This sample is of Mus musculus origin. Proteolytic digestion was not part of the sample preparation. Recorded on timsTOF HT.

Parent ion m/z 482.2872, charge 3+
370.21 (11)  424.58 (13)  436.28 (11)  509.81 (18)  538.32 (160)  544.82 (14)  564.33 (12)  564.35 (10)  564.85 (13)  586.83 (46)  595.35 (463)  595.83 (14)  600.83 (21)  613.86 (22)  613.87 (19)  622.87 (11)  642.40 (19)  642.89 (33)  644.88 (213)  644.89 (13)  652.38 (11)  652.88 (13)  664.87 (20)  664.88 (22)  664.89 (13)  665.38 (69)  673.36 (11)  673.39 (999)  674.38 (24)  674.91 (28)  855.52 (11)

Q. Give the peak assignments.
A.
* 436.28 = y_8 2+
* 509.81 = y_9 2+ +F
* 538.32 = y_10 2+ +G
* 595.35 = y_11 2+ +N
* 644.88 = y_12 2+ +V
* 673.39 = y_13 2+ +G
* 370.21 = b_4
* 613.86 = b_12 2+
* 586.83 = y_11-NH3 2+
* 664.87 = y_13-NH3 2+

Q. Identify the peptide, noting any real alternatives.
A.
- VGVNGFGRIGRLVT (99%)